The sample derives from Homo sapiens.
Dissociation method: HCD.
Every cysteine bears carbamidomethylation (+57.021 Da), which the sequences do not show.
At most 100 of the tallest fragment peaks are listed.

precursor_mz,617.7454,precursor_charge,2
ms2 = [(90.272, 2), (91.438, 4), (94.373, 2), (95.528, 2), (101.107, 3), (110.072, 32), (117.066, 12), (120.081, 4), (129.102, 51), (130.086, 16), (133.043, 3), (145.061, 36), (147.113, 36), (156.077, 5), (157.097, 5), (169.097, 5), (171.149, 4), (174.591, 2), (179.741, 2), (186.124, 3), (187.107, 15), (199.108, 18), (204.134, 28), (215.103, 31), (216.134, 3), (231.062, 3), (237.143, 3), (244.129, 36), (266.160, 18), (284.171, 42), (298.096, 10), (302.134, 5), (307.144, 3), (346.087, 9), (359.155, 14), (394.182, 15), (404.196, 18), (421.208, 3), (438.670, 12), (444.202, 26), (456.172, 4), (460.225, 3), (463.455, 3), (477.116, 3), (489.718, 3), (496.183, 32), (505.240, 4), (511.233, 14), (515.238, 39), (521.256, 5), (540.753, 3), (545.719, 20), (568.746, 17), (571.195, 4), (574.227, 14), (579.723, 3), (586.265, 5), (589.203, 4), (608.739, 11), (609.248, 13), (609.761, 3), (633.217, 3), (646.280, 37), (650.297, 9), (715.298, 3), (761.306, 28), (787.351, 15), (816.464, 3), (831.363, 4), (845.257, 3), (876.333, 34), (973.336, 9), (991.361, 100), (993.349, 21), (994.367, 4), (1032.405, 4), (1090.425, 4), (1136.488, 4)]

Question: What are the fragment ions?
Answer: y1 +K = 147.113; y2 +H = 284.171; y3 +C = 444.202; y4 +A = 515.238; y5 +M = 646.280; y6 +D = 761.306; y7 +D = 876.333; y7^2 = 438.670; y8 +D = 991.361; y8^2 = 496.183; y9 +V = 1090.425; y9^2 = 545.719; y10^2 +G = 574.227; b2 +SG = 145.061; b3 +V = 244.129; b4 +D = 359.155; y1-H2O = 129.102; y1-NH3 = 130.086; y2-H2O = 266.160; b5-H2O = 456.172; b6-H2O = 571.195; a2 = 117.066; a3 = 216.134; parent-H2O^2 = 608.739; GV internal = 157.097; VD-CO internal = 187.107; VD internal = 215.103; DD internal = 231.062; CH internal = 298.096; DDD internal = 346.087; Imm-K = 101.107; Imm-H = 110.072; Imm-C(cam) = 133.043

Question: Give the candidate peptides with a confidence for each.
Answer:
1) SGVDDDMACHK | 99%

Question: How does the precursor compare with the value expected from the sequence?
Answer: +0.7 ppm, based on a calculated m/z of 617.7450.

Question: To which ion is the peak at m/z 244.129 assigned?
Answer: The annotation at m/z 244.129 is b3, which stands for the first 3 residues (SGV), charge 1+.

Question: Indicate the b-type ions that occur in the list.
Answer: b2, b3 and b4.